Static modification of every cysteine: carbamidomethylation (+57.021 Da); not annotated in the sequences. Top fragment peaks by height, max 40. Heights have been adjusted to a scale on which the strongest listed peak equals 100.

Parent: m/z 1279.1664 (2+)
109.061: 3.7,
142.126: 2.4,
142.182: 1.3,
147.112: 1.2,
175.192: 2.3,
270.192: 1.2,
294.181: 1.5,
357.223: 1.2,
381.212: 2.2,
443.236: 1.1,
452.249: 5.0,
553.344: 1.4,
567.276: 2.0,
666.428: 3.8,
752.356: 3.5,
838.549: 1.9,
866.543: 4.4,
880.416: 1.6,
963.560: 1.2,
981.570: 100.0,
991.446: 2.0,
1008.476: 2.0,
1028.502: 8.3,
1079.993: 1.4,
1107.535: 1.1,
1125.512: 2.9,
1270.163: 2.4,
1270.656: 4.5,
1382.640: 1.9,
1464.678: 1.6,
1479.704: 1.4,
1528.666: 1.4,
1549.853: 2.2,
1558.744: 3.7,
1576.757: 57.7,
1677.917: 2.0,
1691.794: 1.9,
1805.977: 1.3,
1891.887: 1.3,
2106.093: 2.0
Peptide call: LRSPVISIDPPSSTVQQGQDASFK
Confidence in the match: confident, 99%
Formula: C111H181N31O38; Intensity explained: 89%; Protein: Basement membrane-specific heparan sulfate proteoglycan core protein (HSPG2, P98160); Residues: 3019-3042; Species: Homo sapiens; Observed mass: 2556.318 Da
Fragment ions: 981.570 (b9) | 1576.757 (y15) | 452.249 (y4) | 1270.656 (p-NH3++) | 866.543 (b8) | 666.428 (b6) | 1558.744 (y15-H2O) | 752.356 (y7) | 1270.163 (p-H2O++) | 381.212 (y3) | 1549.853 (b15) | 1677.917 (b16) | 991.446 (y9-NH3) | 1008.476 (y9) | 2106.093 (b20) | 567.276 (y5) | 1382.640 (y13) | 838.549 (a8) | 1691.794 (y16) | 880.416 (y8) | 294.181 (y2) | 1479.704 (y14) | 553.344 (b5) | 1805.977 (b17) | 1891.887 (y18) | 963.560 (b9-H2O) | 357.223 (b3) | 270.192 (b2) | 147.112 (y1) | 1107.535 (y10)

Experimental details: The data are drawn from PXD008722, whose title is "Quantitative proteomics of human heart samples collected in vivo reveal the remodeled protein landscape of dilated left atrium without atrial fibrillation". Source species: Homo sapiens. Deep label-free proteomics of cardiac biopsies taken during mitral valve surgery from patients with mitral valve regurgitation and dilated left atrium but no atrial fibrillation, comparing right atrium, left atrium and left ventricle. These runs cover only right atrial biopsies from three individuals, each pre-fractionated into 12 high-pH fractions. Conditions of this sample: material: right atrium biopsy; clinical group: mitral valve regurgitation; fraction: 11. The protease here was trypsin. The peptide ions were fragmented by HCD; the mass spectrometer was Q Exactive.